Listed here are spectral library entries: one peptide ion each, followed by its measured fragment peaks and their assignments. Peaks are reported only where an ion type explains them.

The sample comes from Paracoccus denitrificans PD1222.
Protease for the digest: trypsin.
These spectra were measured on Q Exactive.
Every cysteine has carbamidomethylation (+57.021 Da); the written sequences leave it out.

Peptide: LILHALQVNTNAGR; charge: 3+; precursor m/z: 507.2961
> 110.072 87 Imm-H,
> 158.093 18 y1-NH3,
> 175.119 43 y1,
> 199.181 85 a2,
> 227.176 31 b2,
> 232.140 24 y2,
> 303.178 39 y3,
> 322.188 36 internal LHA,
> 400.194 15 y4-NH3,
> 417.221 60 y4,
> 435.272 25 internal ILHA,
> 518.268 75 y5,
> 548.355 59 b5,
> 614.297 32 y6-H2O,
> 615.285 49 y6-NH3,
> 632.312 100 y6,
> 661.437 39 b6,
> 714.355 23 y7-NH3,
> 731.379 29 y7,
> 789.503 48 b7
Match probability: 99%